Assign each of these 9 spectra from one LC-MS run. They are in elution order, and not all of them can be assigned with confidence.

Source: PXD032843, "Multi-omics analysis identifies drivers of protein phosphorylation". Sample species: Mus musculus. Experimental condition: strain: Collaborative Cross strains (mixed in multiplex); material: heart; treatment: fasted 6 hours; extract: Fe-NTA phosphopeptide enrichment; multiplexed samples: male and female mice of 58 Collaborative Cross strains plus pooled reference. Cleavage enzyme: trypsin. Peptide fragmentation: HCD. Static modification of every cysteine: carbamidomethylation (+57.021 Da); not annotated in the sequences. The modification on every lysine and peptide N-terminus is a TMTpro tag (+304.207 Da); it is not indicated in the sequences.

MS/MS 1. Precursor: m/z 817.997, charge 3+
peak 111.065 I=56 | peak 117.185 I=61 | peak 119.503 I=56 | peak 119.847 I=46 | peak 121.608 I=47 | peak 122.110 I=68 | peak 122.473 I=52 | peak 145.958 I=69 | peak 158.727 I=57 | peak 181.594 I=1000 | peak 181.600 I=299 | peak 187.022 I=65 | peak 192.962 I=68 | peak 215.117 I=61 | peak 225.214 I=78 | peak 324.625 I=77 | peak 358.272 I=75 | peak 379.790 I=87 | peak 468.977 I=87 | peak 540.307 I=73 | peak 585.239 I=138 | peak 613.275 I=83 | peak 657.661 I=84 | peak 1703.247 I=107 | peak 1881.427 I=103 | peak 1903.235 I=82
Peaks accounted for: none
Proposed peptides: not identified
Observed mass: 2450.969 Da

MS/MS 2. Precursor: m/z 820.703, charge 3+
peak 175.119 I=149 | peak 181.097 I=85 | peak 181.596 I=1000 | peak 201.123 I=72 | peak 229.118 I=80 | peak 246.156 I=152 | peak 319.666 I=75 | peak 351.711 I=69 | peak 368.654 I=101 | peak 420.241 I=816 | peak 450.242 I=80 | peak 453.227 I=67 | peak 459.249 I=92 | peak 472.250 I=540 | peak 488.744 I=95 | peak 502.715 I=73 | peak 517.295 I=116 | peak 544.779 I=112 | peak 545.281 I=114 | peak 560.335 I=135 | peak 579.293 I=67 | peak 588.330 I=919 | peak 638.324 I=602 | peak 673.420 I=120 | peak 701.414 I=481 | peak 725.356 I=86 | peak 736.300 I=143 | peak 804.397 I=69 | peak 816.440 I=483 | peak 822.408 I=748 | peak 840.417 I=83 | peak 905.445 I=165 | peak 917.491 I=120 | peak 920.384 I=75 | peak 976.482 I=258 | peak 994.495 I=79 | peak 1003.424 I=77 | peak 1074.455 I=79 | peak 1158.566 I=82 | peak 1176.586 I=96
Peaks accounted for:
  175.12 y1
  246.16 y2
  472.25 y4
  736.30 y6
  368.65 y6^2
  920.38 y8
  420.24 b1
  517.30 b2
  588.33 b3
  701.41 b4
  816.44 b5
  917.49 b6
  638.32 y6-H3PO4
  319.67 y6-H3PO4^2
  725.36 y7-H3PO4
  822.41 y8-H3PO4
  1003.42 y9-H3PO4
  1074.46 y10-H3PO4
  1158.57 b9-NH3
  560.34 a3
  673.42 a4
  201.12 int SL
  229.12 int LD
Proposed peptides: {"DPALDTNGSLAT(ph)PSPS(ph)PEAR": "55%", "DPALDTNGS(ph)LATPSPS(ph)PEAR": "45%"}
The peaks do not settle the modification site.
Observed mass: 2459.087 Da

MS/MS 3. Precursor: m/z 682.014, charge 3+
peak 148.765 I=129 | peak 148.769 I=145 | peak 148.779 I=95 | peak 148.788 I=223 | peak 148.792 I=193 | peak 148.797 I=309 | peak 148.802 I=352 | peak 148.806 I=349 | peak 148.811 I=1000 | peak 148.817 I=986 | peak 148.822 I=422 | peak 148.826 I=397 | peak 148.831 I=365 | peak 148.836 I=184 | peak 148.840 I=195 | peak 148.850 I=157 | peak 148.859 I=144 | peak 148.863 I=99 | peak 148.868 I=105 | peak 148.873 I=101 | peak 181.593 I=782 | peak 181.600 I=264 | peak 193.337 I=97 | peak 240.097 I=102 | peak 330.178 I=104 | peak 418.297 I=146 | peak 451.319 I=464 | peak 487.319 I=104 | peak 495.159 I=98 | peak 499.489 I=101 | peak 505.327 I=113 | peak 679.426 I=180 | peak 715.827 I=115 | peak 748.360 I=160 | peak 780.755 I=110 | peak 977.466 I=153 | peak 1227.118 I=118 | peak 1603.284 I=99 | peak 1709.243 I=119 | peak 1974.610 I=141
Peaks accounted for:
  451.32 y1
  679.43 y3
  418.30 b1
  505.33 b2
  748.36 b3
  977.47 b5
  487.32 b2-H2O
Proposed peptides: {"LSY(ph)TQQMEDLK": "90%"}
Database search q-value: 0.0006
Observed mass: 2043.020 Da
Stretches of unproven order: T4-Q5, Q6-E8, D9-L10

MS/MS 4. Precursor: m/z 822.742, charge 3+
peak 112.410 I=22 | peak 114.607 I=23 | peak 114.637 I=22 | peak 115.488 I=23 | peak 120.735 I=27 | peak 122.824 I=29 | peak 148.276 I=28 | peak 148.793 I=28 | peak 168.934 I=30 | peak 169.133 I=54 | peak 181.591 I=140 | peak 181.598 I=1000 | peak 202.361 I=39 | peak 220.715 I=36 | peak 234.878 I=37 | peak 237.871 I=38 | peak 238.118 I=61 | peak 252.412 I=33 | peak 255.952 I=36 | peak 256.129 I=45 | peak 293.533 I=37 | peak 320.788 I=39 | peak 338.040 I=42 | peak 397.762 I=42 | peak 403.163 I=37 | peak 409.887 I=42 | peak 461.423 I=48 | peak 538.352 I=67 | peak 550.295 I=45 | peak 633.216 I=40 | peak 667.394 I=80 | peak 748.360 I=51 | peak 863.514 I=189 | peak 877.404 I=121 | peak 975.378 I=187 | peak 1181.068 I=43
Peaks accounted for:
  538.35 y2
  667.39 y3
  863.51 y5
  550.30 b2
  975.38 b5
  748.36 b4-H3PO4
  877.40 b5-H3PO4
  238.12 int PAS-H2O
  256.13 int PAS
  403.16 int PASM(ox)
Proposed peptides: {"MNS(ph)EEPASM(ox)ILPVESK": "90%"}
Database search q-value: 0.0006
Observed mass: 2465.204 Da
Stretches of unproven order: M1-N2, S3-E5, P6-L11, P12-V13, S15-K16

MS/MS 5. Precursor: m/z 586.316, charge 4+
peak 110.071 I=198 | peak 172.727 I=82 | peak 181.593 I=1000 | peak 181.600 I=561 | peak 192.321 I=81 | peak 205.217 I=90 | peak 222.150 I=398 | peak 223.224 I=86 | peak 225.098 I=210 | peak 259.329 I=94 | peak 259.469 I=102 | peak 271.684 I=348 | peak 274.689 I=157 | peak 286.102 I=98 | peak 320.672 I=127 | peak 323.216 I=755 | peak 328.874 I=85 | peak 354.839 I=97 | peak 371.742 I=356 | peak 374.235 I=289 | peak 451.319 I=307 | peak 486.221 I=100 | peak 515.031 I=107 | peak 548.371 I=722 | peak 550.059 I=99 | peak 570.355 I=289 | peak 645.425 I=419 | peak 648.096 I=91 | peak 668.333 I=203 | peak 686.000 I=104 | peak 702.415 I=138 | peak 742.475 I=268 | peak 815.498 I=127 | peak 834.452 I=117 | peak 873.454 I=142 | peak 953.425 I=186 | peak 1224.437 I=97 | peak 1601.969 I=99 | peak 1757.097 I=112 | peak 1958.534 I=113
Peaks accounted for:
  451.32 y1
  548.37 y2
  274.69 y2^2
  645.43 y3
  323.22 y3^2
  742.48 y4
  371.74 y4^2
  668.33 b3
  570.36 b3-H3PO4
  873.45 b6-H3PO4
  953.43 b6-H2O
Proposed peptides: {"S(ph)PVSDTLSGALTSPPPK": "90%"}
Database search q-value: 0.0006
Observed mass: 2341.235 Da
Stretches of unproven order: S1-V3, S4-S13

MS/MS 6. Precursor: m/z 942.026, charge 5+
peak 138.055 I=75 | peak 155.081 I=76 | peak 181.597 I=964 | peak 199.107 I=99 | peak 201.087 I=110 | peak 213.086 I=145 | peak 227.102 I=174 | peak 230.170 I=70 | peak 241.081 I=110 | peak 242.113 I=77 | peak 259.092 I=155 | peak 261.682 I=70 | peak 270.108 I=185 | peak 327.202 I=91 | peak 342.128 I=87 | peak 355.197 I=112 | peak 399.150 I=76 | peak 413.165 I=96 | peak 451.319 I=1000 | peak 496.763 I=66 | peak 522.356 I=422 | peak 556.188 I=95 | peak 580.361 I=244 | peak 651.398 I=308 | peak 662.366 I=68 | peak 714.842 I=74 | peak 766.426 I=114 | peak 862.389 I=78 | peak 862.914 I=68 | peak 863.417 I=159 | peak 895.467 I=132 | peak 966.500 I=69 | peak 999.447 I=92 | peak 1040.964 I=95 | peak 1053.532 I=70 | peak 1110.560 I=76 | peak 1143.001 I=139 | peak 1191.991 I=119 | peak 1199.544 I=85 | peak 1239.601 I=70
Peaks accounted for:
  451.32 y1
  580.36 y2
  651.40 y3
  766.43 y4
  895.47 y5
  966.50 y6
  1053.53 y7
  1110.56 y8
  1239.60 y9
  662.37 b3
  862.39 b11^2
  1143.00 b17-NH3^2
  1199.54 b18-NH3^2
Proposed peptides: {"LEDQM(ox)QEDREEGSFTEGLSEASLPS(ph)GLMEGSAEDAEK": "75%"}
Observed mass: 4705.094 Da

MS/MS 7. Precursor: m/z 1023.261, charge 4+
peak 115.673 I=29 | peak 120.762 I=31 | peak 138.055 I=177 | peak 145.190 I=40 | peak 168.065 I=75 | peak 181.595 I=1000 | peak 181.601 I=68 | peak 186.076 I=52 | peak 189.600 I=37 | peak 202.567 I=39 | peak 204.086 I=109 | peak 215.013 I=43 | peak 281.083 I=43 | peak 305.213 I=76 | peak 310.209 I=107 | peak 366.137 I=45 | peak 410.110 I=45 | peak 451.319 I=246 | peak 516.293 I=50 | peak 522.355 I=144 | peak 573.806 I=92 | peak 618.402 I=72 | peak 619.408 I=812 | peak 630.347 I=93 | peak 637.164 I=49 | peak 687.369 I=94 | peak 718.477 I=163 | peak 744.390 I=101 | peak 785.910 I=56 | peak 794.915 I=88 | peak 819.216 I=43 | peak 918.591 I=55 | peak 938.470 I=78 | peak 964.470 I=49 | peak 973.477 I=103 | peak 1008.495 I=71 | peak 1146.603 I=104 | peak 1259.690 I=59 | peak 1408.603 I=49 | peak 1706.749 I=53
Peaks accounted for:
  451.32 y1
  522.36 y2
  619.41 y3
  310.21 y3^2
  718.48 y4
  918.59 y6
  516.29 b6^2
  1146.60 b7
  573.81 b7^2
  1259.69 b8
  630.35 b8^2
  687.37 b9^2
  744.39 b10^2
  794.92 b11^2
  938.47 b14^2
  785.91 b11-H2O^2
  1008.50 b16-H3PO4^2
  305.21 tag ion
Proposed peptides: {"RAEQIEDINNTGTES(ph)ASEEGDDSLLITVVPAK": "45%", "RAEQIEDINNTGTESASEEGDDS(ph)LLITVVPAK": "20%", "RAEQIEDINNTGTESAS(ph)EEGDDSLLITVVPAK": "15%"}
The peaks do not settle the modification site.
Observed mass: 4089.015 Da

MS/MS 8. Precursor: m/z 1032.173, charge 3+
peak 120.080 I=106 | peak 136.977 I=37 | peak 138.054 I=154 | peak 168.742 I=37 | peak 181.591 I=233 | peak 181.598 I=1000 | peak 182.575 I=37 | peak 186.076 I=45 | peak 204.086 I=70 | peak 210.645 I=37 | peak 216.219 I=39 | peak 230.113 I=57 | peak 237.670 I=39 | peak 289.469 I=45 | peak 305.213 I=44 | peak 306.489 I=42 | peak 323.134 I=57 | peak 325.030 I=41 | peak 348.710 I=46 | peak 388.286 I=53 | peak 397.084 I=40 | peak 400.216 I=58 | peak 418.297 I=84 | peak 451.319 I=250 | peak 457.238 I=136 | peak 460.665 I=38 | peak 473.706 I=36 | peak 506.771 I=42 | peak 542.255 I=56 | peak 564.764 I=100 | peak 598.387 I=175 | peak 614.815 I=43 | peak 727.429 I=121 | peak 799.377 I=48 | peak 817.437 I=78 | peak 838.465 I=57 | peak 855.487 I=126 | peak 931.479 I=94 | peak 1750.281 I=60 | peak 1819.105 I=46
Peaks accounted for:
  451.32 y1
  598.39 y2
  727.43 y3
  855.49 y4
  418.30 b1
  838.47 y4-NH3
  817.44 b6-H3PO4
  931.48 b7-H3PO4
  120.08 imm. F
  305.21 tag ion
Proposed peptides: {"IEGGSS(ph)NVFSMFEQTQIQEFK": "50%", "IEGGS(ph)SNVFSMFEQTQIQEFK": "35%"}
The peaks do not settle the modification site.
Observed mass: 3093.497 Da

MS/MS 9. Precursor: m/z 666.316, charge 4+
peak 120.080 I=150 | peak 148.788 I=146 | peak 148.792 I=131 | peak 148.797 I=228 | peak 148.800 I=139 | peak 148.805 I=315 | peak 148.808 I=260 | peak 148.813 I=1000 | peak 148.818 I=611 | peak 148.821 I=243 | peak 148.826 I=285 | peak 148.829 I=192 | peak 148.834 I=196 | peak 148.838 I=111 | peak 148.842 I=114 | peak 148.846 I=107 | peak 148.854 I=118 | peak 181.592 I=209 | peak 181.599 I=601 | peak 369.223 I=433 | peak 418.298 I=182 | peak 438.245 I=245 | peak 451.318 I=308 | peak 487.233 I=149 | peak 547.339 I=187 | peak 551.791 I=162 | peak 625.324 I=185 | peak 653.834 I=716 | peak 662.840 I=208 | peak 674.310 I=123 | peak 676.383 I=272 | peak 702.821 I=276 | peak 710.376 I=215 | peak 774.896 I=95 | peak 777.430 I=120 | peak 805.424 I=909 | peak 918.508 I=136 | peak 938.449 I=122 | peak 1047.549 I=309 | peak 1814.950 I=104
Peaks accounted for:
  369.22 y3
  487.23 y8^2
  418.30 b1
  547.34 b2
  676.38 b3
  805.42 b4
  918.51 b5
  1047.55 b6
  438.25 y4-H3PO4
  674.31 y5-H2O
  702.82 y13-H3PO4^2
  777.43 a4
  120.08 imm. F
Proposed peptides: {"LEEELELGFSAS(ph)PPSRS(ph)PPR": "60%", "LEEELELGFS(ph)ASPPSRS(ph)PPR": "20%", "LEEELELGFSAS(ph)PPS(ph)RSPPR": "10%"}
The peaks do not settle the modification site.
Observed mass: 2661.235 Da